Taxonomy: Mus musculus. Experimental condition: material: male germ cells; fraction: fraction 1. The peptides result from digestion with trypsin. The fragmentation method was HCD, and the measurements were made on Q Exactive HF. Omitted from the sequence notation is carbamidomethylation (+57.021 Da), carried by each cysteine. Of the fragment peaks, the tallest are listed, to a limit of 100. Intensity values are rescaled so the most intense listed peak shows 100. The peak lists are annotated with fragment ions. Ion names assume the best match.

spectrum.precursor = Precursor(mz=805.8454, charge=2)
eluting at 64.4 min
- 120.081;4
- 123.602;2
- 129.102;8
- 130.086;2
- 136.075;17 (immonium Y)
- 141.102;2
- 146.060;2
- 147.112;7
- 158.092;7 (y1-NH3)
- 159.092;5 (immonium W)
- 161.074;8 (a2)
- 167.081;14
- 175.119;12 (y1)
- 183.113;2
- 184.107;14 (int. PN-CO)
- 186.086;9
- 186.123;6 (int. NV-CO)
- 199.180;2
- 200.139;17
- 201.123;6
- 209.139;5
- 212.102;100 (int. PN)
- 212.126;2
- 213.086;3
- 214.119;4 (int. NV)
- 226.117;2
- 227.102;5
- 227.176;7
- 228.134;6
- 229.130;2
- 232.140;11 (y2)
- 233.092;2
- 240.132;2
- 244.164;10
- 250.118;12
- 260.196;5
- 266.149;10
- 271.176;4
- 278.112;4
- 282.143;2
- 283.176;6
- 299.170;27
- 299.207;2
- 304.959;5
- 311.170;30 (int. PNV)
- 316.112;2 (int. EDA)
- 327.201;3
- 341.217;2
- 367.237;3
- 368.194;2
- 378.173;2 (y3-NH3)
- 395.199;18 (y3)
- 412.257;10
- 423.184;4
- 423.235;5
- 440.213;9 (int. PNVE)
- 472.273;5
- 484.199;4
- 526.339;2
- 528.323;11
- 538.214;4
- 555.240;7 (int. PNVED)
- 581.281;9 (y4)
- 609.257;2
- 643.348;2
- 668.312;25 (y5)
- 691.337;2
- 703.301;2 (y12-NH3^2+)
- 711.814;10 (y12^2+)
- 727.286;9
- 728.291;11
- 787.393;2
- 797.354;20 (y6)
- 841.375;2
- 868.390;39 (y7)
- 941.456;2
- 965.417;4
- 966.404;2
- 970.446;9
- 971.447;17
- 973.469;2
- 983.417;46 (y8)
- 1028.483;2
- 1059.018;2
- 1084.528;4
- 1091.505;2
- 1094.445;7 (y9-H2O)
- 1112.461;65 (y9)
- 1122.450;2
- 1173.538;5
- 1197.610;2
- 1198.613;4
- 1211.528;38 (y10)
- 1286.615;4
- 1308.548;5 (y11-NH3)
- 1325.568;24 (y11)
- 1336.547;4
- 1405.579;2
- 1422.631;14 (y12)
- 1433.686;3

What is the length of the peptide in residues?
It contains 14 residues.

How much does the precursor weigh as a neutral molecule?
1609.676 Da [(m/z − 1.00728) × 2].

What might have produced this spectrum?
GMPNVEDAESWYGR
Reliability: firm, 99%

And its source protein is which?
Transketolase-like protein 1 (Tktl1, Q99MX0), residues 220 to 233.

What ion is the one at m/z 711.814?
The ion y12^2+ gives the peak at m/z 711.814; it corresponds to the last 12 residues (PNVEDAESWYGR), charge 2+.

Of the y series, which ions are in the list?
y1, y2, y3, y4, y5, y6, y7, y8, y9, y10, y11 and y12.

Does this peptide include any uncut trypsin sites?
None were missed.